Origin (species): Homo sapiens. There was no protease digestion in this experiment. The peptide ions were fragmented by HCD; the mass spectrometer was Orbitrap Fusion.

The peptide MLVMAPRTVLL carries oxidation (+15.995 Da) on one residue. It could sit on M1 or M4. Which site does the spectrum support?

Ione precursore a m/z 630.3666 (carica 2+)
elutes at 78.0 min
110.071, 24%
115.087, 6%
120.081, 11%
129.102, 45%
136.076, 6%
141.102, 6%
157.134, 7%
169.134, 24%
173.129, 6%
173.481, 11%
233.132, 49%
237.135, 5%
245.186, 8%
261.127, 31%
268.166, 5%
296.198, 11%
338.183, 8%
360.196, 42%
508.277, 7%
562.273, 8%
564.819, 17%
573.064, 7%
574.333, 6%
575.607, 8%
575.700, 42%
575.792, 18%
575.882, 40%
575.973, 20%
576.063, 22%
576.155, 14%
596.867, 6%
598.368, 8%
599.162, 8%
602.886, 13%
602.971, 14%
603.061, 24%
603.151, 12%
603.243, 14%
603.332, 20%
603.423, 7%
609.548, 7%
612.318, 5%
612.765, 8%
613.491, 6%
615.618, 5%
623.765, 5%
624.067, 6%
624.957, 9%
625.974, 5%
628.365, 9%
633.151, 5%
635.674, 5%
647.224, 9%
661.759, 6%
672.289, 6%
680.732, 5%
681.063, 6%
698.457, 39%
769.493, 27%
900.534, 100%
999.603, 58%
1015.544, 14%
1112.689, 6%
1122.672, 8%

M1 is the site: M[Oxidation]LVMAPRTVLL. The evidence from b3 at 360.196, y8 at 900.534 and y9 at 999.603 fits M1 and not M4.

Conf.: firm
Labelled peaks: a2 233.132 | y2 245.186 | b2 261.127 | b3-CH4SO 296.198 | b3 360.196 | b9(2+) 508.277 | b5 562.273 | b10(2+) 564.819 | precursor-CH4SO(2+) 598.368 | y6 698.457 | y7 769.493 | y8 900.534 | y9 999.603 | b9 1015.544 | y10 1112.689